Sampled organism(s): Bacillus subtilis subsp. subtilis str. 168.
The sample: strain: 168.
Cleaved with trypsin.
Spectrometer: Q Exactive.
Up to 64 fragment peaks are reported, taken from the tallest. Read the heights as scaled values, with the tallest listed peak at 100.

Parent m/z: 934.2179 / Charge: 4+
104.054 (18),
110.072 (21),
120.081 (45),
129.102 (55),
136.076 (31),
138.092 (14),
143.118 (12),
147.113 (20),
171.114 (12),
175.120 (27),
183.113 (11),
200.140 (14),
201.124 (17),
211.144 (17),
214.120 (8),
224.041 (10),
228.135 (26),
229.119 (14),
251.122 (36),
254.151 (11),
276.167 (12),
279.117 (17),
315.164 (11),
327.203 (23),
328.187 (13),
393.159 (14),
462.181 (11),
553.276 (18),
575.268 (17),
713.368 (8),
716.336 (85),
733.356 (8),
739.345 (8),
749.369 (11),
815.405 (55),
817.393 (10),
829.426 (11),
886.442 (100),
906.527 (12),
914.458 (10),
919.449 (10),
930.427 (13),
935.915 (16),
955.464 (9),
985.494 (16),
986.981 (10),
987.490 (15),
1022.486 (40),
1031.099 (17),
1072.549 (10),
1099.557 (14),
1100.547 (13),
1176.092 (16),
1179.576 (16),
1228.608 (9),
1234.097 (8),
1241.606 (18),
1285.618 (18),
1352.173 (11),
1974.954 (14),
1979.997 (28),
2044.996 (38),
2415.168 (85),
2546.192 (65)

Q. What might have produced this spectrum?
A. MFNSIGVIGLGVMGSNIALNM[Oxidation]ANKGENVAVYNYTR
Confidence: high

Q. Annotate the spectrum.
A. 886.442 [y7]; 716.336 [y5]; 2415.168 [y22]; 2546.192 [y23]; 815.405 [y6]; 120.081 [imm(F)]; 1022.486 [y18^2]; 251.122 [a2]; 136.076 [imm(Y)]; 1979.997 [y18-64]; 175.120 [y1]; 228.135 [int NI]; 327.203 [int GVIG]; 1285.618 [y11]; 553.276 [y4]; 104.054 [imm(M)]; 201.124 [int SI]; 575.268 [b5-18]; 279.117 [b2]; 985.494 [y8]; 1179.576 [y21^2]; 987.490 [y17^2+i]; 393.159 [b3]; 1099.557 [y9]; 200.140 [int NI-28]; 930.427 [y16^2]; 171.114 [int IG]; 143.118 [int IG-28]; 276.167 [y2]; 749.369 [b7]; 183.113 [int SI-18]; 462.181 [b4-18]; 315.164 [int NSI]; 986.981 [y17^2]; 1072.549 [b11-17]; 1228.608 [y10]; 214.120 [int NV]

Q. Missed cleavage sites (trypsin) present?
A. 1; cleavage was missed after K24.

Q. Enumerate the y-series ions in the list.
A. y1, y2, y4, y5, y6, y7, y8, y9, y10, y11, y16, y17, y18, y21, y22 and y23.